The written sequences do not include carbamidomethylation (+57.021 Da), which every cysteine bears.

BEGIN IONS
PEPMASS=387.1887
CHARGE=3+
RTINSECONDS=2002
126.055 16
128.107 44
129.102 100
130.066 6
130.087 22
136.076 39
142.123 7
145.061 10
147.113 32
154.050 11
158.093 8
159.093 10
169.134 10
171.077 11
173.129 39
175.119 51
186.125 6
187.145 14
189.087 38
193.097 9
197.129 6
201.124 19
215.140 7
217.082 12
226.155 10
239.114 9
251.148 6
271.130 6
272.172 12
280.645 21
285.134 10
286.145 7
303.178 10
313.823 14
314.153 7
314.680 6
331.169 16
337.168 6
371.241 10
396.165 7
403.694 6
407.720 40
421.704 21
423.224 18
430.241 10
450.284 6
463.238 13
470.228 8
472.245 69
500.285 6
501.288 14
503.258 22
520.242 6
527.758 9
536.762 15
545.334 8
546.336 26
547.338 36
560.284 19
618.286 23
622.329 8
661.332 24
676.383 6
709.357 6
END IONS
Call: SEEWRPAER (0.99)
Elemental formula: C49H74N16O17
Monoisotopic mass: 1158.5418 Da
Precursor mass error: +2.1 ppm
Precursor neutral mass: 1158.544 Da
Peptide ends: one end was not made by the enzyme
Order not fixed by the main ion series: R5-E8
Interpreted peaks: 158.09 = y1-NH3+, 159.09 = imm(W), 175.12 = y1+, 189.09 = a2+, 217.08 = b2+, 314.68 = y5++, 407.72 = y6++, 463.24 = y7-H2O++, 527.76 = y8-H2O++, 536.76 = y8++

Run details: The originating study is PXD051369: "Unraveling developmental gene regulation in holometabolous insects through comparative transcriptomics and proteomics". Sample source (organism): Bombyx mori. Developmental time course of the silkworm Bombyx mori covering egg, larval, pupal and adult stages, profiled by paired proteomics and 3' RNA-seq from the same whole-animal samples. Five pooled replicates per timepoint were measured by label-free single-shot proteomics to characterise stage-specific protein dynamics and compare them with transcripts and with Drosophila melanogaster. Recorded for this sample: material: whole animal; time: pupa, day 3 post-pupation; stage: pupa. Proteolytic enzyme: trypsin. Measured on Orbitrap Exploris 480 (HCD).